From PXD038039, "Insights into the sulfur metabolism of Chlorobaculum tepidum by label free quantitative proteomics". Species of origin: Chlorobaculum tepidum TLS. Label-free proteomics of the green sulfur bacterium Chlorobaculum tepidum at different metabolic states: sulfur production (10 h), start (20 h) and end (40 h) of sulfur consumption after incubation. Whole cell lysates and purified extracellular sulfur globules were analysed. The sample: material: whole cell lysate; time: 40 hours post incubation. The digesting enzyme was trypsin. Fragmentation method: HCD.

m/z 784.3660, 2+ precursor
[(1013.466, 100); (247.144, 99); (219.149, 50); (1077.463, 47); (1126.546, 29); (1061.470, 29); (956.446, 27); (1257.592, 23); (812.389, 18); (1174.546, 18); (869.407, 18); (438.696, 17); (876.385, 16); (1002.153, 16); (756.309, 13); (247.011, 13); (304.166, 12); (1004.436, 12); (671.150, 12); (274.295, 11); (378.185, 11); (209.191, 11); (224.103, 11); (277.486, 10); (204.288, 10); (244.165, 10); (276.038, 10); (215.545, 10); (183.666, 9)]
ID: FVMIGSGPEEAQM[+15.9949]R 90%
PTMs: oxidation on M13 | Molecular formula: C66H106N18O22S2 | Cleavages seen: 4 of 13 | From protein: Glycosyl transferase (CT1882, Q8KBA7) | Protein's organism: Chlorobaculum tepidum | Precursor neutral mass: 1566.717 Da | Order not shown by the fragments: F1-V2, G5-G7, P8-R14
Fragment annotation: 876.385 [y7], 438.696 [y7(2+)], 1077.463 [y10 +GSG], 247.144 [b2 +FV], 378.185 [b3 +M], 812.389 [y7-64], 869.407 [y8-64], 956.446 [y9-64], 1013.466 [y10-64], 1126.546 [y11-64], 1257.592 [y12-64], 219.149 [a2]